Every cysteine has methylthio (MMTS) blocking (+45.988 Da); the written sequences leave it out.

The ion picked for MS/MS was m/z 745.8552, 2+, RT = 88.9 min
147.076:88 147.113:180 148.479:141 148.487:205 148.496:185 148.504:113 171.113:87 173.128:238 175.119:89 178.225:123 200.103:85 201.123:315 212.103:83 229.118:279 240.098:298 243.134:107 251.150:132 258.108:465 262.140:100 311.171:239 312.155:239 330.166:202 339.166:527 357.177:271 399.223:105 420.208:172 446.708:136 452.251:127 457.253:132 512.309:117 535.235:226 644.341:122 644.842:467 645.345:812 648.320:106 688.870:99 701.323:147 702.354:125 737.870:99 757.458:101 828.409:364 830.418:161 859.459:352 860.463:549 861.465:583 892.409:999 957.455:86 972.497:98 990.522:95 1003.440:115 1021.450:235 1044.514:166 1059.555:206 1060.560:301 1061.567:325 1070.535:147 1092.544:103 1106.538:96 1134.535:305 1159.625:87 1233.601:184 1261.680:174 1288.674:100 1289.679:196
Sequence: EQVLEPM[+15.9949]LN[+0.9840]GTDK
P(correct): 95%
PTMs: oxidation on M7 and deamidation on N9; Molecular formula: C62H103N15O25S; Error: -0.8 ppm; Explained intensity: 36%; From protein: DNA topoisomerase 2-beta (Top2b, Q64511); Protein positions: 946-958; Measured neutral mass: 1489.696 Da; Order not fixed by the main ion series: E1-Q2, P6-M7, G10-T11
Ions assigned:
892.409  y8
339.166  b3-H2O
258.108  b2
828.409  y8-CH4SO
1134.535  y10
240.098  b2-H2O
357.177  b3
1021.450  y9
535.235  y5
1233.601  y11
147.113  y1
420.208  y4
1070.535  y10-CH4SO
446.708  y8^2
452.251  b4-H2O
1003.440  y9-H2O
648.320  y6
262.140  y2
957.455  y9-CH4SO

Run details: Sampled organism(s): Mus musculus. The sample: strain: TSGFP trophoblast stem cell line; material: trophoblast stem cells; genotype: Tbl1x-3xFlag overexpression; treatment: PD0325901; dose: 3 µM; extract: anti-FLAG co-immunoprecipitation of nuclear extract, on-bead digest; method: Orbitrap Fusion Lumos. Proteolytic enzyme: trypsin. Ion dissociation was performed by HCD.